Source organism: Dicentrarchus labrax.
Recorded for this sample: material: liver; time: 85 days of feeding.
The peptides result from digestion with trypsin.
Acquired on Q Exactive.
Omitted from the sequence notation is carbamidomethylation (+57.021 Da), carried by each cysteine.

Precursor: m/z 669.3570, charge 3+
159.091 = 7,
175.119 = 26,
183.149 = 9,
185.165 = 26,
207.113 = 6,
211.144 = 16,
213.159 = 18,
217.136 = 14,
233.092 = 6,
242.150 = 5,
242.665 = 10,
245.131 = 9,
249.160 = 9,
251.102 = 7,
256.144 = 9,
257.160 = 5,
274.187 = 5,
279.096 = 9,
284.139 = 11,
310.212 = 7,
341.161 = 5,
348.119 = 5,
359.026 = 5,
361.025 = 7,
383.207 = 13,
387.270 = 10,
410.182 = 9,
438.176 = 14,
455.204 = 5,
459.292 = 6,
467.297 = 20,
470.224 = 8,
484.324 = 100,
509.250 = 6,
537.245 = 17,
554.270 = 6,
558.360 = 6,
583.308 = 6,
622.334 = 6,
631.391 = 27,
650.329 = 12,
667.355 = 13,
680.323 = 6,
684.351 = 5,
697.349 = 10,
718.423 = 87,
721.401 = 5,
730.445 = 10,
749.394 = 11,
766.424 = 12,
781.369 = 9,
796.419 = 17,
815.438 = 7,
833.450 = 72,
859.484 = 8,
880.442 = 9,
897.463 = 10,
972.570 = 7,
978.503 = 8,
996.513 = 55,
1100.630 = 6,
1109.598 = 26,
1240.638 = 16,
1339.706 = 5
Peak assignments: imm(W) (159.091), y1 (175.119), internal PL-CO (183.149), a2 (185.165), internal PL (211.144), b2 (213.159), internal ML-CO (217.136), y4(2+) (242.665), internal ML (245.131), internal YD-CO (251.102), internal PW-CO (256.144), y2-NH3 (257.160), y2 (274.187), internal YD (279.096), internal PW (284.139), internal PLV (310.212), internal GPW (341.161), internal PWV (383.207), y3 (387.270), internal NGPW (455.204), y4-NH3 (467.297), y4 (484.324), y5 (631.391), b6-NH3 (650.329), b6 (667.355), y6 (718.423), b7-NH3 (749.394), b7 (766.424), y7-H2O (815.438), y7 (833.450), b8-NH3 (880.442), b8 (897.463), y8-H2O (978.503), y8 (996.513), y9 (1109.598), y10 (1240.638), y11 (1339.706)
Matches:
1. LVNGPWVMLYDSFPLVR (99%)
Modifications: none; Calculated mass: 2005.0495 Da; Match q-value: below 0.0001; From protein: Cytochrome P450 2F2-like (LOC127353444, A0A8P4G8B7); Residues: 206-222; Observed mass: 2005.049 Da; Residues the ladder does not order: L1-V2, N3-W6